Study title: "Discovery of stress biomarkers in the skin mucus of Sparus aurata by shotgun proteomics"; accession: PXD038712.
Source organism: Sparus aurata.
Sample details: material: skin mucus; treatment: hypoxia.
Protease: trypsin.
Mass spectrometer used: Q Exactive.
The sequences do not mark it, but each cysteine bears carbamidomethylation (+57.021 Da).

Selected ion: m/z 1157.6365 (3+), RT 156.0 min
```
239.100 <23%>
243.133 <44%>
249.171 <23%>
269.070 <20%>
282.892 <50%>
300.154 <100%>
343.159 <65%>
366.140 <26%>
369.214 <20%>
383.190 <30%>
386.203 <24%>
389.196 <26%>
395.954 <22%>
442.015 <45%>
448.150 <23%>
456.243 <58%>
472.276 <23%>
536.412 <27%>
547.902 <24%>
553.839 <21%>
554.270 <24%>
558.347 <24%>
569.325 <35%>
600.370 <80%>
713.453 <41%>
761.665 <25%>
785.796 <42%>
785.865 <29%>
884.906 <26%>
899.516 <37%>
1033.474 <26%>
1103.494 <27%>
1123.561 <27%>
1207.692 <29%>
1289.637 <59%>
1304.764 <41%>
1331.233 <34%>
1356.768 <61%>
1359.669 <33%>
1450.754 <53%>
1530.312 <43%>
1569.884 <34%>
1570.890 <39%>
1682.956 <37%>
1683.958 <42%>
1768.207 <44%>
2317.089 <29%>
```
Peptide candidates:
- IEGITEEFSNLELLSLINVGLTSVADIPKLDK (90%)
Modified residues: none
Formula: C156H260N36O52
Calculated mass: 3469.8807 Da
Mass error: +2.0 ppm
Share of listed intensity explained: 32%
Cleavages seen: 8 of 31
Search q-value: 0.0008
Protein's organism: Sparus aurata
Order not shown by the fragments: I1-E2, I4-L16, N18-V19, G20-V24, A25-D26, P28-K32
Peak labels: 300.15 is b3; 600.37 is y5; 1356.77 is y13; 243.13 is b2; 1683.96 is y16 isotope; 713.45 is y6; 1570.89 is y15 isotope; 899.52 is y8; 1682.96 is y16; 1569.88 is y15; 1103.49 is b10-NH3